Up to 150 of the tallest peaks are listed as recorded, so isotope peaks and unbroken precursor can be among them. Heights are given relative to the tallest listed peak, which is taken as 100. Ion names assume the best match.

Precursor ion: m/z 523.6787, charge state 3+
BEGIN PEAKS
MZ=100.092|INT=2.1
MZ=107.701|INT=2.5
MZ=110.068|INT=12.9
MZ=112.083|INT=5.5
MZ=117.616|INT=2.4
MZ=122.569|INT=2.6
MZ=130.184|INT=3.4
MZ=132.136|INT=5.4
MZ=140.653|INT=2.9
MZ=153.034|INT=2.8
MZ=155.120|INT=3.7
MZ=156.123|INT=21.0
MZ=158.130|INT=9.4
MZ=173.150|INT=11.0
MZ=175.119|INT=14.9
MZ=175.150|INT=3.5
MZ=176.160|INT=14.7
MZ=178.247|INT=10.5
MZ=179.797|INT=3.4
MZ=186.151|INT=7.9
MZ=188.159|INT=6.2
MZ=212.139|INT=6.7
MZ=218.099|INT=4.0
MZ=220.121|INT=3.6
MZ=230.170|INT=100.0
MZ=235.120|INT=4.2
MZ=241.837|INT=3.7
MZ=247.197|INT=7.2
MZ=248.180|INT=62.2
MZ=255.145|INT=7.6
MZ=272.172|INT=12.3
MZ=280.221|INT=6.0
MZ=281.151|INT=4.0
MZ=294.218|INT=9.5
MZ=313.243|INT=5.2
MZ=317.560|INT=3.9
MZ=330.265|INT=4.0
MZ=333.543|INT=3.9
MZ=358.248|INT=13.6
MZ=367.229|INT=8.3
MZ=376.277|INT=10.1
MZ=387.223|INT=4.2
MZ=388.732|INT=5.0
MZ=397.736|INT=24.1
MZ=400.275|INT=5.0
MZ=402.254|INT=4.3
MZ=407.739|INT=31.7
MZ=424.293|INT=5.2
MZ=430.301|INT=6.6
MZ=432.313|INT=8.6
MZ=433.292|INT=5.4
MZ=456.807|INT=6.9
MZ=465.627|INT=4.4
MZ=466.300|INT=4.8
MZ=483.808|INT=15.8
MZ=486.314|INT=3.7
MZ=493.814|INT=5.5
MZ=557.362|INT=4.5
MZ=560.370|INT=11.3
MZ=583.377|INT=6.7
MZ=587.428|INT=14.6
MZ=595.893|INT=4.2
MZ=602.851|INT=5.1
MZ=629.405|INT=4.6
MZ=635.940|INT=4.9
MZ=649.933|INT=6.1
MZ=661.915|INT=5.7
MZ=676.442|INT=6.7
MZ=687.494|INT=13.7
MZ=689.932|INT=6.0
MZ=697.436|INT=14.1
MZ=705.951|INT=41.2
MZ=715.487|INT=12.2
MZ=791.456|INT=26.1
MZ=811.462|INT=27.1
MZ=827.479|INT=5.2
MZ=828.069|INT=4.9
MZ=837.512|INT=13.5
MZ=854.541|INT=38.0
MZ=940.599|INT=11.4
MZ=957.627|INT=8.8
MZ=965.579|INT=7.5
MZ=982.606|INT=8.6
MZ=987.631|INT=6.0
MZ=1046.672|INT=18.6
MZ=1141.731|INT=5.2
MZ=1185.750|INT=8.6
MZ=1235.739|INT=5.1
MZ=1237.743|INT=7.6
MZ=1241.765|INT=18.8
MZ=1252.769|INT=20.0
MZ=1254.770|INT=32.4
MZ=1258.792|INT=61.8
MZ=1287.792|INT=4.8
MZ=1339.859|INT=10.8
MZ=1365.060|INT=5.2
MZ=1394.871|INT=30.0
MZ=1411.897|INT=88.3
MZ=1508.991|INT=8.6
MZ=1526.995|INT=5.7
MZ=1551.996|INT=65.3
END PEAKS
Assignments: y1 175.119 | y2 272.172 | y5 854.541 | y6 982.606 | b1 587.428 | b1++ 294.218 | b2 715.487 | b2++ 358.248 | b4 940.599 | y2-NH3 255.145 | y5-NH3 837.512 | y6-NH3 965.579 | a2 687.494 | tag ion 230.170
Interpretation: (tmt)-K(tmt)QPQK(tmt)PR
Match confidence: probable, 90%
Modifications: a TMT 6/10/11-plex tag on the N-terminus, a TMT 6/10/11-plex tag on K1 and a TMT 6/10/11-plex tag on K5 | Elemental formula: C62[13C]12H128N17[15N]3O16 | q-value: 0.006 | From protein: Ribosome quality control complex subunit NEMF (NEMF, O60524) | Measured neutral mass: 1568.014 Da | Order not fixed by the main ion series: P3-Q4

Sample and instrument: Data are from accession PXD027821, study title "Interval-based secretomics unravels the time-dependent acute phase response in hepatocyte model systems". The sample originates from Homo sapiens. Experimental condition: material: secretome (cell culture supernatant). Enzyme: trypsin. Spectrometer: Q Exactive.